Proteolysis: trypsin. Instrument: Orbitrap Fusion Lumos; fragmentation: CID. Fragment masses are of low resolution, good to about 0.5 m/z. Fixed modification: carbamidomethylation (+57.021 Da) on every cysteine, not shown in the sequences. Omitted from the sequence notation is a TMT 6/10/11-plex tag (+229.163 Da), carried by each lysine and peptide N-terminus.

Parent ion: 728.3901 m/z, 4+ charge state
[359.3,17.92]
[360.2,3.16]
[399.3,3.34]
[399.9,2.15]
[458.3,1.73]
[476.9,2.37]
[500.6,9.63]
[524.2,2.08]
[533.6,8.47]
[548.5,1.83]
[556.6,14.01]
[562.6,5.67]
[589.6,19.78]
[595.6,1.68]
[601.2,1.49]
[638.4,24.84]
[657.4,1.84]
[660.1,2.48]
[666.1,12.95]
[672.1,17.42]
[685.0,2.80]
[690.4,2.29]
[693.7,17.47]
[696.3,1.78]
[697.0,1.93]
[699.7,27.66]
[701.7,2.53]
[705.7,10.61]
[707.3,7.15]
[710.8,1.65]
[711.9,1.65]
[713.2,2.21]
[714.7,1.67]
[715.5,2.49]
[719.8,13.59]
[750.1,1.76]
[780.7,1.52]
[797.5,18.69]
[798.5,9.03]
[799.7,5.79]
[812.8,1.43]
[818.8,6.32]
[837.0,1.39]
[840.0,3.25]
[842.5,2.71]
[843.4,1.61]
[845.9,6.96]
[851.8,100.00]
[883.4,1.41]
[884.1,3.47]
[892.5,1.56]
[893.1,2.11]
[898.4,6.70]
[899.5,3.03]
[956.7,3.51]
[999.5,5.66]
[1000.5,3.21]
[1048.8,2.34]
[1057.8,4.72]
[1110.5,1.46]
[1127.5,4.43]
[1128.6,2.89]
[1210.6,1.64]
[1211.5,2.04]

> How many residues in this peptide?
Peptide length = 27 residues.

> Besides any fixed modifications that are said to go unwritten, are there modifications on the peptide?
No, nothing to report.

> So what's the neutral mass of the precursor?
It comes to 2909.531 Da, via (m/z − 1.00728) × 4.

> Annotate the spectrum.
359.3 y3 | 797.5 y7 | 898.4 y8 | 999.5 y9 | 1127.5 y10 | 533.6 b15^3 | 956.7 b18^2 | 672.1 b19^3 | 851.8 b24^3 | 842.5 b6-H2O | 500.6 b14^3 or y9^2 | 638.4 a4 or b18^3 | 705.7 b20^3 or b13-H2O^2 | 360.2 y3 13C | 798.5 y7 13C | 843.4 b6-H2O 13C | 1000.5 y9 13C | 1128.6 y10 13C

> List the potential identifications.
{"SVLHPPGSGSHAAAVSVQTTPQNVPSR": "firm, 99%"}

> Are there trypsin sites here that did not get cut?
None were missed.